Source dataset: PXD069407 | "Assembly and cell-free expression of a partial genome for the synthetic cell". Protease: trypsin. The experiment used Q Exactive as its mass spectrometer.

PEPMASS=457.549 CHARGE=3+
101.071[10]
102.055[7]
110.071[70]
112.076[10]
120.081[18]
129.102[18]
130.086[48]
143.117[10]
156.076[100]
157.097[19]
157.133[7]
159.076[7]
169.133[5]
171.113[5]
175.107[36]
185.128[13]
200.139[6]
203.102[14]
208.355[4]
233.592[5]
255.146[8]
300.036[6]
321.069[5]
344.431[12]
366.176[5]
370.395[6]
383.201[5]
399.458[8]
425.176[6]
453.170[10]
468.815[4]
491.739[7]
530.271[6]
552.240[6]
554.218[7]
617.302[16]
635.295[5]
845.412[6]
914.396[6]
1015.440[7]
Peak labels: 156.076 y1; 255.146 y2; 383.201 y3; 530.271 y4; 617.302 y5; 845.412 y7; 491.739 y8 2+; 635.295 y11 2+; 203.102 b2; 366.176 y3-NH3; 175.107 a2; 159.076 internal TG; 425.176 internal TGEH; 453.170 internal GEHE; 101.071 Imm-Q; 102.055 Imm-E; 110.071 Imm-H; 120.081 Imm-F
Top candidate: TTGEHEVSFQVH (0.99)
Modified residues: none | Monoisotopic mass: 1369.6262 Da | Share of listed intensity explained: 61% | Bonds covered: 9 of 11 | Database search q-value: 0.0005 | Termini: one end was not made by the enzyme